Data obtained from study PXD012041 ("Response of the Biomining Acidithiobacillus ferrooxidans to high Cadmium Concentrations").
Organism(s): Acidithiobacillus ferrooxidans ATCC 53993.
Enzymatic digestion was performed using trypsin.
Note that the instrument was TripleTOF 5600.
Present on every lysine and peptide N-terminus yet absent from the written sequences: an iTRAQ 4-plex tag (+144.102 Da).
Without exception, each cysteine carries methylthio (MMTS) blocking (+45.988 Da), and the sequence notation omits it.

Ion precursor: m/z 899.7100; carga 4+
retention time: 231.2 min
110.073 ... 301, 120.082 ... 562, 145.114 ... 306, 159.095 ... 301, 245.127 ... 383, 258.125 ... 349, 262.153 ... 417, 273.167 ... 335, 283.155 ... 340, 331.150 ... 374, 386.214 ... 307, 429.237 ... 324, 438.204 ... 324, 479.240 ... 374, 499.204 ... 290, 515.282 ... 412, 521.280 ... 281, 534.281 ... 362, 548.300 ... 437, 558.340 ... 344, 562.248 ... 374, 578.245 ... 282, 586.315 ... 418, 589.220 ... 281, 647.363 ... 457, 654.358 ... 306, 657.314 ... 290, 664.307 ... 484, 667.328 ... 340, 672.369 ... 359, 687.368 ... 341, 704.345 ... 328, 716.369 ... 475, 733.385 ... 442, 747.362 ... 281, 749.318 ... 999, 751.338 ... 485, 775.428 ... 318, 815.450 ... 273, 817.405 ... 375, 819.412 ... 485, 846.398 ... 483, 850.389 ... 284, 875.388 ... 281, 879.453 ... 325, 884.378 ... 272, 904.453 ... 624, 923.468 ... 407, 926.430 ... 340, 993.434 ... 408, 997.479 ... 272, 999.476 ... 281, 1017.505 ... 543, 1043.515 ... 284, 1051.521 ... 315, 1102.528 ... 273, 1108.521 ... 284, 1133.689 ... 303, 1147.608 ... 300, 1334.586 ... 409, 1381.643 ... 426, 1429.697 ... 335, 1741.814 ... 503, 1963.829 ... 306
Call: QMETDPFIQFVVANEKGALVEGEVISVDSR
ID confidence: 90%
Modifications: only the fixed ones | Theoretical neutral mass: 3594.8483 Da | Precursor mass error: -10.4 ppm | Matched intensity: 19% | Organism: Acidithiobacillus ferrooxidans
Assigned peaks:
262.153: y2
775.428: y7
687.368: y13^2
273.167: b1
749.318: b5
993.434: b7
1381.643: b10
1147.608: b18^2
245.127: y2-NH3
120.082: F immonium